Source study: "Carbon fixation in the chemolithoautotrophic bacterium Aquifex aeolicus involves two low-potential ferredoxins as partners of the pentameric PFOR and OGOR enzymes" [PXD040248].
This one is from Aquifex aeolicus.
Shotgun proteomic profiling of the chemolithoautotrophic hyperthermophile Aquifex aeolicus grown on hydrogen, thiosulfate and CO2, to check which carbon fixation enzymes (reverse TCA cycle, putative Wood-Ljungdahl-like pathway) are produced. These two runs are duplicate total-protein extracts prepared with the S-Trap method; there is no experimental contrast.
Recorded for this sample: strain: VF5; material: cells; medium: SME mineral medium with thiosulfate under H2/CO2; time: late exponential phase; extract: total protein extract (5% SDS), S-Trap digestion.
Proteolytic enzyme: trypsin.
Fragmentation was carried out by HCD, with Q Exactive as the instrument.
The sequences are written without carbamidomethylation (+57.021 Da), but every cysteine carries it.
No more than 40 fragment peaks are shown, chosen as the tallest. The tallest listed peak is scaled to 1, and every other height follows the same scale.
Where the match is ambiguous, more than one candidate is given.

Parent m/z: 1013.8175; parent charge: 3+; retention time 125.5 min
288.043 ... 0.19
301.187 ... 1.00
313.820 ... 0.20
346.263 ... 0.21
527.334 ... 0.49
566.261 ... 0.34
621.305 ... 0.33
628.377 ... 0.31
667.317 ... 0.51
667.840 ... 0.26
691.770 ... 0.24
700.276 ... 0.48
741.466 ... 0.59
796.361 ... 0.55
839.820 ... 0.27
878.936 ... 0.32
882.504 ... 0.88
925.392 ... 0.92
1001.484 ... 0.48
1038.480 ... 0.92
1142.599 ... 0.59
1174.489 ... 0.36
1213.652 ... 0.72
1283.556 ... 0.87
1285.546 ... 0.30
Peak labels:
mz,ion
527.33,b5
566.26,y5
628.38,b6
667.32,y6
741.47,b7
796.36,y7
878.94,b18(2+)
882.50,b9-17
925.39,y8
1001.48,b20(2+)
1038.48,y9
1142.60,b12
1213.65,b13
1283.56,y11
Call: RGITVTLGTDGAASNDNLNMLEETSTCAK, 90%
Modified residues: only the fixed ones | Cleavages seen: 11 of 28 | Protein match: 5-methylthioadenosine/S-adenosylhomocysteine deaminase (mtaD, O66851) | Location: 287-315 | Organism: Aquifex aeolicus | Precursor neutral mass: 3038.431 Da